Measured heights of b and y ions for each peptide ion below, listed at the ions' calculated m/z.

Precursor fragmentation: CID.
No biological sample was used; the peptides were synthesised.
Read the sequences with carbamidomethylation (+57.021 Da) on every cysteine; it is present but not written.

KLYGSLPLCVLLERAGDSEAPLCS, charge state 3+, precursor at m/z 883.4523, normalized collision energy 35
#1 266.081 = 2% <y2>
#2 379.165 = 1% <y3>
#3 380.224 = 1% <b7^2>
#4 405.250 = 1% <b3>
#5 462.271 = 1% <b4>
#6 476.217 = 18% <y4>
#7 547.254 = 4% <y5>
#8 549.303 = 1% <b5>
#9 622.857 = 1% <b11^2>
#10 646.283 = 1% <y12^2>
#11 662.387 = 1% <b6>
#12 676.297 = 1% <y6>
#13 679.399 = 1% <b12^2>
#14 702.825 = 1% <y13^2>
#15 743.921 = 1% <b13^2>
#16 759.367 = 1% <y14^2>
#17 759.440 = 1% <b7>
#18 763.329 = 2% <y7>
#19 808.901 = 1% <y15^2>
#20 821.971 = 4% <b14^2>
#21 857.490 = 4% <b15^2>
#22 872.524 = 1% <b8>
#23 935.378 = 1% <y9>
#24 943.514 = 7% <b17^2>
#25 945.458 = 1% <y17^2>
#26 987.030 = 3% <b18^2>
#27 993.985 = 1% <y18^2>
#28 1006.415 = 1% <y10>
#29 1032.555 = 1% <b9>
#30 1050.527 = 1% <y19^2>
#31 1051.551 = 17% <b19^2>
#32 1087.070 = 100% <b20^2>
#33 1122.554 = 1% <y21^2>
#34 1131.623 = 1% <b10>
#35 1162.516 = 1% <y11>
#36 1192.138 = 16% <b22^2>
#37 1244.707 = 1% <b11>
#38 1291.558 = 1% <y12>
#39 1404.642 = 1% <y13>
#40 1486.834 = 1% <b13>

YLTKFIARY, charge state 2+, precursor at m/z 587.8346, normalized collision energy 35
#1 182.081 = 1% <y1>
#2 277.155 = 14% <b2>
#3 335.190 = 1% <y5^2>
#4 338.182 = 5% <y2>
#5 378.202 = 14% <b3>
#6 383.729 = 1% <b6^2>
#7 399.237 = 7% <y6^2>
#8 409.219 = 14% <y3>
#9 419.247 = 1% <b7^2>
#10 449.761 = 45% <y7^2>
#11 497.298 = 37% <b8^2>
#12 506.297 = 43% <b4>
#13 506.303 = 43% <y8^2>
#14 522.303 = 37% <y4>
#15 653.366 = 10% <b5>
#16 669.372 = 100% <y5>
#17 766.450 = 5% <b6>
#18 797.467 = 26% <y6>
#19 837.487 = 3% <b7>
#20 898.515 = 46% <y7>
#21 993.588 = 1% <b8>
#22 1011.599 = 1% <y8>

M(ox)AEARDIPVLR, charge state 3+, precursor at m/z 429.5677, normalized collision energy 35
#1 144.605 = 1% <y2^2>
#2 175.119 = 2% <y1>
#3 219.080 = 8% <b2>
#4 242.666 = 52% <y4^2>
#5 288.134 = 9% <b5^2>
#6 288.203 = 9% <y2>
#7 299.208 = 1% <y5^2>
#8 345.647 = 20% <b6^2>
#9 348.122 = 4% <b3>
#10 387.271 = 10% <y3>
#11 402.189 = 53% <b7^2>
#12 434.772 = 1% <y7^2>
#13 450.716 = 4% <b8^2>
#14 470.290 = 21% <y8^2>
#15 484.324 = 100% <y4>
#16 500.250 = 2% <b9^2>
#17 534.812 = 48% <y9^2>
#18 570.330 = 15% <y10^2>
#19 575.261 = 9% <b5>
#20 597.408 = 2% <y5>
#21 690.288 = 14% <b6>
#22 712.435 = 3% <y6>
#23 803.372 = 15% <b7>
#24 939.573 = 1% <y8>
#25 999.493 = 1% <b9>

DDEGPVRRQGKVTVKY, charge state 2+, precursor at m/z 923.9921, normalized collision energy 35
#1 310.176 = 1% <y2>
#2 360.104 = 1% <b3>
#3 409.245 = 1% <y3>
#4 417.125 = 1% <b4>
#5 463.228 = 1% <b8^2>
#6 510.292 = 1% <y4>
#7 514.178 = 1% <b5>
#8 527.257 = 1% <b9^2>
#9 609.361 = 1% <y5>
#10 613.246 = 1% <b6>
#11 617.873 = 1% <y10^2>
#12 619.815 = 1% <b11^2>
#13 667.407 = 1% <y11^2>
#14 669.350 = 1% <b12^2>
#15 715.933 = 1% <y12^2>
#16 719.873 = 1% <b13^2>
#17 737.456 = 1% <y6>
#18 744.444 = 44% <y13^2>
#19 769.348 = 4% <b7>
#20 769.408 = 4% <b14^2>
#21 794.477 = 2% <y7>
#22 808.965 = 100% <y14^2>
#23 833.455 = 38% <b15^2>
#24 866.479 = 65% <y15^2>
#25 922.536 = 1% <y8>
#26 925.449 = 1% <b8>
#27 1053.507 = 1% <b9>
#28 1078.637 = 2% <y9>
#29 1110.529 = 1% <b10>
#30 1234.738 = 1% <y10>
#31 1238.624 = 1% <b11>
#32 1337.692 = 1% <b12>
#33 1438.740 = 1% <b13>
#34 1487.880 = 1% <y13>
#35 1537.808 = 1% <b14>
#36 1665.903 = 1% <b15>

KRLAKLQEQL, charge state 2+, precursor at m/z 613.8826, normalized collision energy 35
#1 260.160 = 4% <y2>
#2 285.203 = 4% <b2>
#3 299.213 = 1% <b5^2>
#4 389.203 = 3% <y3>
#5 398.287 = 2% <b3>
#6 415.243 = 1% <y7^2>
#7 419.785 = 5% <b7^2>
#8 469.325 = 10% <b4>
#9 484.306 = 19% <b8^2>
#10 517.262 = 7% <y4>
#11 548.335 = 100% <b9^2>
#12 549.835 = 20% <y9^2>
#13 597.419 = 30% <b5>
#14 630.346 = 4% <y5>
#15 710.504 = 22% <b6>
#16 758.441 = 7% <y6>
#17 829.478 = 3% <y7>
#18 838.562 = 30% <b7>
#19 942.562 = 8% <y8>
#20 967.605 = 30% <b8>
#21 1095.663 = 1% <b9>
#22 1098.663 = 3% <y9>

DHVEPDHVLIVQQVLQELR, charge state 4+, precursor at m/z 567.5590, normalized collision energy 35
#1 175.119 = 1% <y1>
#2 209.126 = 1% <y3^2>
#3 241.106 = 1% <b4^2>
#4 253.093 = 1% <b2>
#5 273.156 = 1% <y4^2>
#6 277.452 = 1% <b7^3>
#7 288.203 = 4% <y2>
#8 329.698 = 11% <y5^2>
#9 347.146 = 1% <b6^2>
#10 348.170 = 1% <b9^3>
#11 352.162 = 1% <b3>
#12 379.232 = 2% <y6^2>
#13 385.865 = 1% <b10^3>
#14 415.675 = 1% <b7^2>
#15 417.246 = 9% <y3>
#16 418.887 = 2% <b11^3>
#17 443.261 = 3% <y7^2>
#18 461.574 = 27% <b12^3>
#19 465.209 = 1% <b8^2>
#20 481.204 = 1% <b4>
#21 504.260 = 47% <b13^3>
#22 507.291 = 2% <y8^2>
#23 521.751 = 2% <b9^2>
#24 525.651 = 1% <y13^3>
#25 537.283 = 100% <b14^3>
#26 545.304 = 35% <y4>
#27 556.825 = 1% <y9^2>
#28 574.977 = 1% <b15^3>
#29 578.257 = 15% <b5>
#30 578.293 = 15% <b10^2>
#31 596.344 = 1% <y15^3>
#32 613.367 = 1% <y10^2>
#33 617.664 = 2% <b16^3>
#34 627.828 = 24% <b11^2>
#35 639.358 = 1% <y16^3>
#36 658.388 = 57% <y5>
#37 660.678 = 13% <b17^3>
#38 669.909 = 1% <y11^2>
#39 672.381 = 1% <y17^3>
#40 691.857 = 16% <b12^2>
#41 718.067 = 1% <y18^3>
#42 719.443 = 1% <y12^2>
#43 755.886 = 79% <b13^2>
#44 757.457 = 26% <y6>
#45 805.420 = 42% <b14^2>
#46 830.343 = 1% <b7>
#47 845.486 = 1% <y14^2>
#48 861.962 = 5% <b15^2>
#49 885.515 = 5% <y7>
#50 894.012 = 1% <y15^2>
#51 925.992 = 1% <b16^2>
#52 929.411 = 1% <b8>
#53 958.534 = 1% <y16^2>
#54 990.513 = 2% <b17^2>
#55 1013.574 = 1% <y8>
#56 1042.495 = 1% <b9>
#57 1155.579 = 1% <b10>
#58 1254.648 = 1% <b11>

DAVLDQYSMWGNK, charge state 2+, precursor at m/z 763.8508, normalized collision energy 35
#1 261.156 = 4% <y2>
#2 286.140 = 38% <b3>
#3 318.177 = 39% <y3>
#4 399.224 = 22% <b4>
#5 443.200 = 1% <y7^2>
#6 504.257 = 63% <y4>
#7 507.229 = 1% <y8^2>
#8 514.251 = 13% <b5>
#9 621.285 = 37% <y10^2>
#10 635.297 = 31% <y5>
#11 642.309 = 27% <b6>
#12 670.819 = 58% <y11^2>
#13 722.329 = 85% <y6>
#14 805.373 = 63% <b7>
#15 885.392 = 46% <y7>
#16 892.405 = 21% <b8>
#17 1013.451 = 36% <y8>
#18 1023.445 = 37% <b9>
#19 1128.478 = 100% <y9>
#20 1209.525 = 59% <b10>
#21 1241.562 = 75% <y10>
#22 1266.546 = 13% <b11>
#23 1340.630 = 2% <y11>
#24 1380.589 = 13% <b12>

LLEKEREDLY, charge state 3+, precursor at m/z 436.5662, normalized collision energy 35
#1 182.081 = 13% <y1>
#2 227.175 = 7% <b2>
#3 295.165 = 1% <y2>
#4 307.181 = 1% <b5^2>
#5 348.172 = 1% <y5^2>
#6 356.218 = 1% <b3>
#7 385.232 = 1% <b6^2>
#8 410.192 = 1% <y3>
#9 449.753 = 1% <b7^2>
#10 476.740 = 1% <y7^2>
#11 484.313 = 1% <b4>
#12 507.267 = 10% <b8^2>
#13 539.235 = 1% <y4>
#14 541.262 = 48% <y8^2>
#15 563.809 = 100% <b9^2>
#16 597.804 = 13% <y9^2>
#17 613.356 = 1% <b5>
#18 695.336 = 1% <y5>
#19 769.457 = 1% <b6>
#20 824.378 = 1% <y6>
#21 898.499 = 1% <b7>
#22 952.473 = 1% <y7>
#23 1013.526 = 1% <b8>

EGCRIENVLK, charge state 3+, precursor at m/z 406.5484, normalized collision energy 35
#1 147.113 = 17% <y1>
#2 187.071 = 1% <b2>
#3 237.158 = 4% <y4^2>
#4 252.105 = 1% <b4^2>
#5 260.197 = 17% <y2>
#6 301.679 = 5% <y5^2>
#7 308.647 = 2% <b5^2>
#8 347.102 = 1% <b3>
#9 358.221 = 14% <y6^2>
#10 359.265 = 10% <y3>
#11 436.272 = 65% <y7^2>
#12 473.308 = 100% <y4>
#13 479.724 = 2% <b8^2>
#14 503.203 = 2% <b4>
#15 516.287 = 8% <y8^2>
#16 536.266 = 2% <b9^2>
#17 544.798 = 3% <y9^2>
#18 602.351 = 37% <y5>
#19 616.287 = 1% <b5>
#20 715.435 = 18% <y6>

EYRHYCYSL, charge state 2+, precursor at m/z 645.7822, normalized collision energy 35
#1 219.134 = 8% <y2>
#2 293.113 = 1% <b2>
#3 375.172 = 1% <b5^2>
#4 382.197 = 9% <y3>
#5 449.214 = 13% <b3>
#6 455.187 = 29% <b6^2>
#7 536.719 = 87% <b7^2>
#8 542.228 = 17% <y4>
#9 580.235 = 100% <b8^2>
#10 581.261 = 60% <y8^2>
#11 586.273 = 22% <b4>
#12 705.291 = 9% <y5>
#13 749.337 = 43% <b5>
#14 842.350 = 13% <y6>
#15 909.367 = 27% <b6>
#16 998.451 = 6% <y7>
#17 1072.431 = 7% <b7>
#18 1159.463 = 1% <b8>

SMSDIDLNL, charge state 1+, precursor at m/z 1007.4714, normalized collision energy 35
#1 306.112 = 1% <b3>
#2 359.229 = 1% <y3>
#3 421.139 = 5% <b4>
#4 474.256 = 2% <y4>
#5 534.223 = 10% <b5>
#6 587.340 = 5% <y5>
#7 649.250 = 23% <b6>
#8 702.367 = 2% <y6>
#9 762.334 = 66% <b7>
#10 789.399 = 7% <y7>
#11 876.377 = 100% <b8>
#12 920.439 = 1% <y8>

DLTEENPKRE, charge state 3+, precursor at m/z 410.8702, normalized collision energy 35
#1 148.060 = 5% <y1>
#2 229.118 = 5% <b2>
#3 265.158 = 1% <y4^2>
#4 304.162 = 1% <y2>
#5 322.180 = 2% <y5^2>
#6 330.166 = 4% <b3>
#7 386.701 = 8% <y6^2>
#8 432.257 = 1% <y3>
#9 451.222 = 18% <y7^2>
#10 459.209 = 100% <b4>
#11 464.225 = 1% <b8^2>
#12 501.746 = 46% <y8^2>
#13 529.309 = 4% <y4>
#14 542.275 = 8% <b9^2>
#15 558.288 = 3% <y9^2>
#16 588.251 = 1% <b5>
#17 643.352 = 1% <y5>
#18 702.294 = 1% <b6>
#19 772.395 = 1% <y6>
#20 799.347 = 1% <b7>
#21 901.437 = 1% <y7>